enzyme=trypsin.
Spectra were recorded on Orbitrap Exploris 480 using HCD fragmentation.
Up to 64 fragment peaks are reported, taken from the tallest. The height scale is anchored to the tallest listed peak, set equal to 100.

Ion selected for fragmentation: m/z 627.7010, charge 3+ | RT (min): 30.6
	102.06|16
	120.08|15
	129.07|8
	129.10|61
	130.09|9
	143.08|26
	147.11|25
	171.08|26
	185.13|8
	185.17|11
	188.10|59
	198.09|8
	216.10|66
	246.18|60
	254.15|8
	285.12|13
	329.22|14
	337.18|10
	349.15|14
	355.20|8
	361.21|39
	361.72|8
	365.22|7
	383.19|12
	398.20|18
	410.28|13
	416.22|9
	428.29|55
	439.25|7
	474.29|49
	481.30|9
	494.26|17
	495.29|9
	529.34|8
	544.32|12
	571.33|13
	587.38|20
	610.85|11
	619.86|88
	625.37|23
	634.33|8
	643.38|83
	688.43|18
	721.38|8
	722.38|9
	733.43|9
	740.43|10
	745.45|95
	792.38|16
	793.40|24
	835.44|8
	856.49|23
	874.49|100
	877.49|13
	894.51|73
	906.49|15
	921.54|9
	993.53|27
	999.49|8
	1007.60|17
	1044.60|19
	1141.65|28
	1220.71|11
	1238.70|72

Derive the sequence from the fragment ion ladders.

The precursor's neutral mass is 1880.081 Da, given m/z 627.7010 and charge 3+.

y fragments, read from the C-terminus, starting with one water and one proton (19.018):
y1 147.11: +128.09 = K
y2 246.18: +99.07 = V
y3 361.21: +115.03 = D
y4 474.29: +113.08 = L/I
y5 587.38: +113.09 = L/I
y6 688.43: +101.05 = T
y7 745.45: +57.02 = G
y8 874.49: +129.04 = E
y10 1044.60: +170.11 = tentatively A + V, or G + L/I, order unknown
y11 1141.65: +97.05 = P
y12 1238.70: +97.05 = P
Delta mass, final y ion to intact peptide (MH+): 642.39 = an unread stretch

We read the b series from the N-terminus, starting from a proton (1.007):
b2 216.10: +215.09 = tentatively N + T, or Q + S, order unknown
b4 416.22: +200.12 = tentatively L/I + S, or T + V, order unknown
b5 544.32: +128.10 = K
b6 643.38: +99.06 = V
b7 740.43: +97.05 = P
b9 894.51: +154.08 = tentatively G + P, order unknown
b10 1007.60: +113.09 = L/I

Joining the ladders at b 894.51 and y 1044.60: 57.01 = G

That gives [215.09 Da][200.12 Da]KVPPGLEGTLLDVK; these steps do not settle the rest. Mass does not tell L from I, so L stands for either.

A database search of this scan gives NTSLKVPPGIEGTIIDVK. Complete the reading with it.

NT accounts for the 215.09 gap (calc. 215.091).
SL accounts for the 200.12 gap (calc. 200.116).
Whole peptide: calculated 1880.062 Da, measured 1880.081.

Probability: 0.99
Fragment assignments:
y1 147.11
y2 246.18
y3 361.21
y4 474.29
y5 587.38
y6 688.43
y7 745.45
y8 874.49
y10 1044.60
y11 1141.65
y11^2 571.33
y12 1238.70
y12^2 619.86
y14^2 733.43
b2 216.10
b4 416.22
b5 544.32
b6 643.38
b7 740.43
b9 894.51
b10 1007.60
y1-18 129.10
y1-17 130.09
y8-18 856.49
y12-18^2 610.85
b2-18 198.09
b3-18 285.12
b4-18 398.20
b6-18 625.37
b7-18^2 361.72
b9-17 877.49
b9-17^2 439.25
b10-18^2 495.29
a2 188.10
SLK internal 329.22
PPGI internal 365.22
SLKV internal 428.29
PPGIE internal 494.26
E immonium 102.06